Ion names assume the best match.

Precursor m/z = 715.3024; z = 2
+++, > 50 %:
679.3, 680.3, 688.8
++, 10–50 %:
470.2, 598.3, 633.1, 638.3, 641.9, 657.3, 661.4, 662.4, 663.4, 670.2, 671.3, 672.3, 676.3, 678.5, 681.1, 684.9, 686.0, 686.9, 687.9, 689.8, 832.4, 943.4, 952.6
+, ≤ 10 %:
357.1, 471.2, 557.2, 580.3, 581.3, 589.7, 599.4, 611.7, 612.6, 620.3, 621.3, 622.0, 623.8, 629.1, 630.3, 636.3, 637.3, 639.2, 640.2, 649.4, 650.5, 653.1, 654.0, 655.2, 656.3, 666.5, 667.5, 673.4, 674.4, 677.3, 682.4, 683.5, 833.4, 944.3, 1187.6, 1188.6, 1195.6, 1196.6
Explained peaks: 832.4 y6, 1187.6 y9 +NIQ, 357.1 b3 +NQN, 470.2 b4 +I, 598.3 b5 +Q, 952.6 b8 +KPE, 1195.6 b9 +Y[Phospho], 943.4 y7-17, 649.4 y10-18^2, 580.3 b5-18, 581.3 b5-17, 471.2 b4 iso1, 599.4 b5 iso1, 833.4 y6 iso1, 944.3 y7-17 iso1, 1188.6 y9 iso1
ID: NQNIQKPEY[Phospho]SE (secure, 98%)
Elemental formula: C57H89N16O25P
Calculated mass: 1428.5922 Da
Error: -1.4 ppm
Matched intensity: 19%
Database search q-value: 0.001
Source protein: Mitochondrial genome maintenance exonuclease 1 (MGME1, Q9BQP7)
Protein's organism: Homo sapiens

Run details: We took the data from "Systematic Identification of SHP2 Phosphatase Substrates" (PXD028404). Sample species: Homo sapiens. Recorded for this sample: strain: HEK293 SHP2 knockout; material: cells; genotype: SHP2 C459S/D425A substrate-trapping mutant; treatment: EGF; extract: global, PT66 phosphotyrosine antibody and PolyMAC enrichment. Digestion protease: trypsin. The peptide ions were fragmented by CID; the mass spectrometer was LTQ Orbitrap Velos. Low-resolution MS/MS; allow 0.5 m/z on fragment masses.